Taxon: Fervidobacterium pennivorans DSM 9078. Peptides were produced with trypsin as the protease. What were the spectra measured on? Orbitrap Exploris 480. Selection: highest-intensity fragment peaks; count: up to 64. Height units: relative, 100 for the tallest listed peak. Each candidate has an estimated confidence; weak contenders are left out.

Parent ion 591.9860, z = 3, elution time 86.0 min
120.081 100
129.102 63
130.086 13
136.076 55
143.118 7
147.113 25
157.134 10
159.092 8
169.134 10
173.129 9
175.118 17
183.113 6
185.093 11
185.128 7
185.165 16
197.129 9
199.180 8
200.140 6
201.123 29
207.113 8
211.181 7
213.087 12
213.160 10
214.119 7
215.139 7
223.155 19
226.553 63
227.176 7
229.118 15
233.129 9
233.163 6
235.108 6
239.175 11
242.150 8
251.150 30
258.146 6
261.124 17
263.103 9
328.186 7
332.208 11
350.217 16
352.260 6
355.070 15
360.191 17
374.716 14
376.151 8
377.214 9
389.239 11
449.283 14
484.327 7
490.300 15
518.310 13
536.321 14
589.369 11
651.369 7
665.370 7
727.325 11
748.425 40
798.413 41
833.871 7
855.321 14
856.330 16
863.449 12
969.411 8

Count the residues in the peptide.
15 amino acid residues.

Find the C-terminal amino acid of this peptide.
Lysine [K].

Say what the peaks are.
y1 147.11; y3 389.24; y5 651.37; y6 748.43; y6^2 374.72; y7 863.45; b2 251.15; b3 350.22; b4 449.28; b5 536.32; b7 798.41; y1-H2O 129.10; y1-NH3 130.09; y2-H2O 258.15; b3-H2O 332.21; b5-H2O 518.31; b6-H2O 665.37; a2 223.16; internal-DP-CO 185.09; internal-IV-CO 185.17; internal-DI-CO 201.12; internal-SF-CO 207.11; internal-DP 213.09; internal-IV 213.16; internal-DI 229.12; internal-PY-CO 233.13; internal-SF 235.11; internal-PY 261.12; internal-FD 263.10; internal-PYV 360.19; internal-DPY 376.15; imm. F 120.08; imm. Y 136.08

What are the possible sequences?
{"HIVVSFDIDPYVLEK": "99%"}